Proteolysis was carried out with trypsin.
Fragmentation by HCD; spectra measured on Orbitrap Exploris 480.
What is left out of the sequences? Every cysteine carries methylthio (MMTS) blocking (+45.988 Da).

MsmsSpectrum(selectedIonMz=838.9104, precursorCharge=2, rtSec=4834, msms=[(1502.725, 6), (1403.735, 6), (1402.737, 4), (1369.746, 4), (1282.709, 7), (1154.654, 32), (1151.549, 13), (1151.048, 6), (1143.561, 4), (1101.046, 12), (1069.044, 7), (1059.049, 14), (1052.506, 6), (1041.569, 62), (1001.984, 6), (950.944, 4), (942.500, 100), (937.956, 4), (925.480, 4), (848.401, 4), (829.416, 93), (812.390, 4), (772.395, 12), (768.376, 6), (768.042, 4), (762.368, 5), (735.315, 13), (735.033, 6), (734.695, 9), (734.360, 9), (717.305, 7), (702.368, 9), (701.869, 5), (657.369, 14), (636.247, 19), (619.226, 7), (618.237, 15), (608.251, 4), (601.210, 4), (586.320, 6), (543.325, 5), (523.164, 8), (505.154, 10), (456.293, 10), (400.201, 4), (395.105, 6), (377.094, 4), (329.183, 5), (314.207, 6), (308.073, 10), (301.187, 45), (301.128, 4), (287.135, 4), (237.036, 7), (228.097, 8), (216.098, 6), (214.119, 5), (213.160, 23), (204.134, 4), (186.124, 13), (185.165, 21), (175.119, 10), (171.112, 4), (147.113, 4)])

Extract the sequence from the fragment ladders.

The neutral mass of the precursor (m/z 838.9104, 2+) is 1675.806 Da.

y ions read from the C-terminal end; the starting point is water plus a proton (19.018):
y1 175.119: +156.101 = R
y(n) 456.293: +281.174 = a gap, left open
y(n) 543.325: +87.032 = S
y(n) 657.369: +114.044 = N
y(n) 772.395: +115.026 = D
y(n) 829.416: +57.021 = G
y(n) 942.500: +113.084 = L/I
y(n) 1041.569: +99.069 = V
y(n) 1154.654: +113.085 = L/I
y(n) 1282.709: +128.055 = Q
y(n) 1369.746: +87.037 = S
Whole peptide (MH+) minus the last y ion: 307.07 = a gap, left open

b series, read from the N-terminus, beginning at a proton (1.007):
b2 237.036: +236.029 = a gap, perhaps C(+45.99) + S
b3 308.073: +71.037 = A
b4 395.105: +87.032 = S
b5 523.164: +128.059 = Q
b6 636.247: +113.083 = L/I
b7 735.315: +99.068 = V
b8 848.401: +113.086 = L/I

Reading, N- to C-terminus: [236.029]ASQLVLGDNS[281.174]R (unresolved stretches are given as masses). Read L as L or I.

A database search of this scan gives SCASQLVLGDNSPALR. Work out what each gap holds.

SC(+45.99) accounts for the 236.029 gap (calc. 236.029).
PAL accounts for the 281.174 gap (calc. 281.174).
The whole peptide comes to 1675.802 Da, against 1675.806 measured.

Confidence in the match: almost certain, 99%
Peak identities: 171.11 internal LG | 175.12 y1+ | 185.17 internal LV-CO | 213.16 internal LV | 216.10 internal SQ | 237.04 b2+ | 287.14 internal ASQ | 308.07 b3+ | 329.18 internal SQL | 377.09 b4-H2O+ | 395.11 b4+ | 456.29 y4+ | 505.15 b5-H2O+ | 523.16 b5+ | 543.33 y5+ | 608.25 a6+ | 618.24 b6-H2O+ | 619.23 b6-NH3+ | 636.25 b6+ | 657.37 y6+ | 717.31 b7-H2O+ | 735.32 b7+ | 772.40 y7+ | 812.39 y8-NH3+ | 829.42 y8+ | 848.40 b8+ | 925.48 y9-NH3+ | 942.50 y9+ | 1041.57 y10+ | 1154.65 y11+ | 1282.71 y12+ | 1369.75 y13+